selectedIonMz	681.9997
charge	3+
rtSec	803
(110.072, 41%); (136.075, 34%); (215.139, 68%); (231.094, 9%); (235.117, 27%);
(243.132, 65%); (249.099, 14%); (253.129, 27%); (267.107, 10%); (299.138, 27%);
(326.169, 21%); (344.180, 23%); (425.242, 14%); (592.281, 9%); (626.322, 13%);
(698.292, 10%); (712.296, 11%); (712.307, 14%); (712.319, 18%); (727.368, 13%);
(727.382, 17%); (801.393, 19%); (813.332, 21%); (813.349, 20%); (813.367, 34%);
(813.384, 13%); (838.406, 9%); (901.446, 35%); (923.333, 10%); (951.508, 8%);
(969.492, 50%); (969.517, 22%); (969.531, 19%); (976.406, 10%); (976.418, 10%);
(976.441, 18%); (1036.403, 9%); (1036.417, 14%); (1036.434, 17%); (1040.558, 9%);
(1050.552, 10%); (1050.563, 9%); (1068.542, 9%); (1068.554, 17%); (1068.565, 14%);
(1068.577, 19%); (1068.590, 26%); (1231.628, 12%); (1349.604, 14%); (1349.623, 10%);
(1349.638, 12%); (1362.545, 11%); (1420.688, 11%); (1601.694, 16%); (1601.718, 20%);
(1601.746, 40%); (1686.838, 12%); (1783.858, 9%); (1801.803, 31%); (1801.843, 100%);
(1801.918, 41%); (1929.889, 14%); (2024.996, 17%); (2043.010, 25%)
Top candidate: LETVPRSGEVYTCQVEHP (confidence 0.90)
PTMs: none; Elemental formula: C88H138N24O30S; Theoretical neutral mass: 2042.9731 Da; Error: +2.0 ppm; Matched intensity: 48%; Bonds covered: 8 of 17; Residues whose order the peaks leave open: L1-E2, P5-E9, C13-E16, H17-P18
Ions assigned: 1801.843 -> y(16), 215.139 -> a(2), 243.132 -> b(2), 969.492 -> b(9), 110.072 -> immonium H, 1601.746 -> y(14), 136.075 -> immonium Y, 253.129 -> y(2), 235.117 -> y(2)-H2O, 344.180 -> b(3), 326.169 -> b(3)-H2O, 813.349 -> y(7), 1068.565 -> b(10), 249.099 -> internal EH-H2O, 425.242 -> b(4)-H2O, 712.307 -> y(6), 626.322 -> internal PRSGEV, 1231.628 -> b(11), 267.107 -> internal EH, 976.418 -> y(8), 1783.858 -> y(16)-H2O, 1050.563 -> b(10)-H2O

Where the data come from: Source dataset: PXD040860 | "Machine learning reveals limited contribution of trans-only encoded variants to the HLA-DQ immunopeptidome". Sample species: Homo sapiens. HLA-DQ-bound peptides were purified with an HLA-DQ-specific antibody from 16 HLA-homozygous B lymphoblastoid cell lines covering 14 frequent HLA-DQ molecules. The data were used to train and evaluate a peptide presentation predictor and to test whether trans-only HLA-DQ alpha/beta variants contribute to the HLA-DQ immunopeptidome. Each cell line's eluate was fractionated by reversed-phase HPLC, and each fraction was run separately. Conditions of this sample: run type: fraction series; strain: IHW09090; material: HLA-homozygous B lymphoblastoid cells; medium: RPMI with 15% fetal bovine serum and sodium pyruvate; extract: HLA-DQ-bound peptides (SPVL3 antibody affinity eluate); fraction: RP-HPLC fraction 19. The peptides were not produced by a protease digestion step. Which instrument? TripleTOF 5600.